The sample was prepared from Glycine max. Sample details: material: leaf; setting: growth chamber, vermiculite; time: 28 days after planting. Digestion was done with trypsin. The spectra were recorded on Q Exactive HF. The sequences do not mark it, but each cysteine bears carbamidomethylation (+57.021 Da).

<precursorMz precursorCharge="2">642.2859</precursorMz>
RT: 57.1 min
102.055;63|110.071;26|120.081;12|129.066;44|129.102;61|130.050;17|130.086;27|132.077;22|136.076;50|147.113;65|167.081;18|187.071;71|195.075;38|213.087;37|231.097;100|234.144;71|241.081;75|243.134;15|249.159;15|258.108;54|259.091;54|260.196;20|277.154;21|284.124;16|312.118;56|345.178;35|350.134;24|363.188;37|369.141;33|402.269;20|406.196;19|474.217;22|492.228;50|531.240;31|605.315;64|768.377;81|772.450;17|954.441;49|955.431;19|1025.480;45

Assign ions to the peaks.
- 147.113: y(1)
- 234.144: y(2)
- 363.188: y(3)
- 492.228: y(4)
- 605.315: y(5)
- 768.377: y(6)
- 954.441: y(8)
- 1025.480: y(9)
- 259.091: b(2)
- 129.102: y(1)-18
- 130.086: y(1)-17
- 345.178: y(3)-18
- 474.217: y(4)-18
- 241.081: b(2)-18
- 312.118: b(3)-18
- 369.141: b(4)-18
- 102.055: a(1)
- 231.097: a(2)
- 129.066: int. AG
- 187.071: int. GE
- 243.134: int. LE
- 249.159: int. YL-28
- 258.108: int. EAG
- 277.154: int. YL
- 350.134: int. GEY
- 406.196: int. EYL
- 136.076: Imm-Y

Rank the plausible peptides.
{"EEAGEYLEESK": "very high, 99%"}

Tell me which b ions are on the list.
b2.